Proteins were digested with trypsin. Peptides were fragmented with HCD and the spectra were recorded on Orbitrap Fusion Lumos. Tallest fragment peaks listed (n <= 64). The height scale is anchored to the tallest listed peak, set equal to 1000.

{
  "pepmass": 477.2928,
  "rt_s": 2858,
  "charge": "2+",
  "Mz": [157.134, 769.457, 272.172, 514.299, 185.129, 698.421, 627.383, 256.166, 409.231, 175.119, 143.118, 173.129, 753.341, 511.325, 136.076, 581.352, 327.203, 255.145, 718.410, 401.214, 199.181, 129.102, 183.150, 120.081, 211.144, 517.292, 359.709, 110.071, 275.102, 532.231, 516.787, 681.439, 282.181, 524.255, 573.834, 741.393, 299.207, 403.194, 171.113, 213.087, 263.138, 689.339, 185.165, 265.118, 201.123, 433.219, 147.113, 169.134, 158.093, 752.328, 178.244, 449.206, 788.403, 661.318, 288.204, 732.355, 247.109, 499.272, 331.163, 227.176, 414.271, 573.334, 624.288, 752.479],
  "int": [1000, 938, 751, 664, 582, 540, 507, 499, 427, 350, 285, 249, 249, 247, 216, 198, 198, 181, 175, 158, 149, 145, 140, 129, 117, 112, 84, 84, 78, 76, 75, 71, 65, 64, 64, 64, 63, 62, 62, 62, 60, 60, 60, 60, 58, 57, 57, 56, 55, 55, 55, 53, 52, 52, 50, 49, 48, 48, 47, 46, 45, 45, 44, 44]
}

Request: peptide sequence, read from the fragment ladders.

In neutral form, the 2+ precursor at m/z 477.2928 has a mass of 952.571 Da.

y ladder as read from the C-terminus, with water plus a proton (19.018) as the base:
y1 175.119: +156.101 = R
y2 272.172: +97.053 = P
y3 401.214: +129.042 = E
y4 514.299: +113.085 = L/I
y5 627.383: +113.084 = L/I
y6 698.421: +71.038 = A
y7 769.457: +71.036 = A
The last y ion falls 184.12 short of MH+, which corresponds to possibly A + L/I (order not shown)

The b-ion series, read from the N-terminus, with a start of 1.007 (one proton):
b2 185.129: +184.122 = possibly A + L/I (order not shown)
b3 256.166: +71.037 = A
b4 327.203: +71.037 = A

These singly charged ions give only part of the sequence: {184.122}AALLEPR. L = Leu or Ile.

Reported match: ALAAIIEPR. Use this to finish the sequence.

184.122: AL, 184.121 by calculation
The whole peptide comes to 952.571 Da, against 952.571 measured.

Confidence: 99%
What each peak is:
mz,ion
157.134,a2
158.093,y1-NH3
175.119,y1
185.129,b2
199.181,internal II-CO
227.176,internal II
255.145,y2-NH3
256.166,b3
272.172,y2
299.207,a4
327.203,b4
401.214,y3
514.299,y4
627.383,y5
698.421,y6
769.457,y7